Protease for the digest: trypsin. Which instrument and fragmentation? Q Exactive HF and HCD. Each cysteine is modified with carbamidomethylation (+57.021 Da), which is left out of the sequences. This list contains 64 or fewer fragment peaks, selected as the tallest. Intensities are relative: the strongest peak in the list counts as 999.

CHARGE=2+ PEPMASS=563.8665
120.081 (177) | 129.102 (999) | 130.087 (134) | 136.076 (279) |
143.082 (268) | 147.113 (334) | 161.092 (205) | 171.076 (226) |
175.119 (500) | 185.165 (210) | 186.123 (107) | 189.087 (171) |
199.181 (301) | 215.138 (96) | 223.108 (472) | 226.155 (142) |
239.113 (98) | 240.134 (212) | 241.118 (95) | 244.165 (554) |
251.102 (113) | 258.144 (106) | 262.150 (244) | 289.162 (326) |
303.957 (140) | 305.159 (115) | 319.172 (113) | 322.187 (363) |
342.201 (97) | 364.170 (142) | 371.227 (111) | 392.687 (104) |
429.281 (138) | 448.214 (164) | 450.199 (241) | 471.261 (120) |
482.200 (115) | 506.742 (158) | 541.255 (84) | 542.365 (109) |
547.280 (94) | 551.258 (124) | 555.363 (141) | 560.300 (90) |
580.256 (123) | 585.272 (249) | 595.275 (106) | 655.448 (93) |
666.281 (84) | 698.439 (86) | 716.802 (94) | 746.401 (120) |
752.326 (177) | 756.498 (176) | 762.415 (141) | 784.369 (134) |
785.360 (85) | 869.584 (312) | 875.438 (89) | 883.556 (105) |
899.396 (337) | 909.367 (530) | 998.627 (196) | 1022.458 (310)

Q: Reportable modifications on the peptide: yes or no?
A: No, none to report.

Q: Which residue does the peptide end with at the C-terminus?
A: K = lysine.

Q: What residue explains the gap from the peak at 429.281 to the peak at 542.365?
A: Gap 113.084: leucine or isoleucine (L/I), residue mass 113.084.

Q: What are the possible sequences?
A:
1. KELTLLGKPK: confident

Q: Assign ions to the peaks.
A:
129.10,y1-H2O
244.17,y2
147.11,y1
869.58,y8
240.13,b2-H2O
998.63,y9
756.50,y7
226.16,y2-H2O
429.28,y4
130.09,y1-NH3
371.23,b3
542.37,y5
258.14,b2
883.56,b8
241.12,b2-NH3
655.45,y6
698.44,b6

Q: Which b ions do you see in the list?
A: b2, b3, b6 and b8.

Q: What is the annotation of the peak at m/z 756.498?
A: m/z 756.498 is labelled y7, which refers to the last 7 residues (TLLGKPK), charge 1+.